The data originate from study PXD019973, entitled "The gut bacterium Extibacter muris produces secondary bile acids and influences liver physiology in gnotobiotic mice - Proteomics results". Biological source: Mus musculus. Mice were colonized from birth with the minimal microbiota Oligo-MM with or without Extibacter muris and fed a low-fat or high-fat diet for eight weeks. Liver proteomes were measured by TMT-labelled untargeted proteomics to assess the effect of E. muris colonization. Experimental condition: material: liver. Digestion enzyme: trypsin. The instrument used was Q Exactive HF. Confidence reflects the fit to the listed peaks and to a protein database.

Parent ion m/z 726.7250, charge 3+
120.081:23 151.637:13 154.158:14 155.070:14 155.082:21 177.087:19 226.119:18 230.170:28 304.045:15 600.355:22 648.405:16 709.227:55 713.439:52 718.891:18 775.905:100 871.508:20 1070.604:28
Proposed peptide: [TMT6plex]-IADALASAAGHLDDLPGALSA
Match probability: 0.90
PTMs: a TMT 6/10/11-plex tag on the N-terminus
Elemental formula: C92[13C]4H157N24[15N]O32
Calculated mass: 2177.1531 Da
Precursor error: +0.0 ppm
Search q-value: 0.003
Source protein: Alpha-globin (Hbat1, A8DUV1)
Position in protein: 63-83
Species: Mus musculus
Residues the ladder does not order: I1-A4, A6-S7, A8-G10, H11-D14, L15-L19, S20-A21
Matched peaks: {"internal PG": 155.082, "y2+": 177.087, "internal PGA": 226.119, "tag ion": 230.170, "b4+": 600.355, "b5+": 713.439, "b14++": 775.905, "b7+": 871.508, "b10+": 1070.604}